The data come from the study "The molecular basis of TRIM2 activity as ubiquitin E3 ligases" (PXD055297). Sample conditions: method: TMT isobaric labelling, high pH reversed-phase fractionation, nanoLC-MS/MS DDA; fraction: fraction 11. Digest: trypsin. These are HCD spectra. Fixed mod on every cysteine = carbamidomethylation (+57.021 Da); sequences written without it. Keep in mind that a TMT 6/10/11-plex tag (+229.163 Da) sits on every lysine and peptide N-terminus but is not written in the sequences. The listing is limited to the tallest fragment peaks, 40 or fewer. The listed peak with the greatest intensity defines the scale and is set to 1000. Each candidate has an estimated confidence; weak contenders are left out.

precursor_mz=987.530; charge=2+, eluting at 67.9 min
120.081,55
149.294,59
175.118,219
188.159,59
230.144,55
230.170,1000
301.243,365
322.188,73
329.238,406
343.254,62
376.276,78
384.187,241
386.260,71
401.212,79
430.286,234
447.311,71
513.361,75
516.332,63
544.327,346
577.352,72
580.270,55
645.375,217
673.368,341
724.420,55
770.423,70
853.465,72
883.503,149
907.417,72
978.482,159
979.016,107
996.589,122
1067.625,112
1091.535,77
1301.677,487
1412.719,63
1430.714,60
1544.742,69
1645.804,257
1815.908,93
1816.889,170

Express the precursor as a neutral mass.
The neutral mass is 1973.045 Da, from (m/z − 1.00728) × 2.

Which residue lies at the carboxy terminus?
Arginine, symbol R.

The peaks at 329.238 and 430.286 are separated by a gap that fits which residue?
It works out to 101.048, which fits threonine (T) (residue mass 101.048).

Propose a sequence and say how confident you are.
{"VTNEPILAFSQGSPER": "high"}

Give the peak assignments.
- y1, 175.118
- y3, 401.212
- y8, 907.417
- y10, 1091.535
- y12, 1301.677
- y13, 1430.714
- y14, 1544.742
- y15, 1645.804
- b1, 329.238
- b2, 430.286
- b3, 544.327
- b4, 673.368
- b5, 770.423
- b6, 883.503
- b7, 996.589
- b8, 1067.625
- y3-17, 384.187
- y13-18, 1412.719
- a1, 301.243
- a3, 516.332
- a4, 645.375
- parent-17^2+, 979.016
- imm. F, 120.081
- whole tag, 230.170

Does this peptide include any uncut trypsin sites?
No site was missed.

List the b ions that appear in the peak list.
b1, b2, b3, b4, b5, b6, b7 and b8.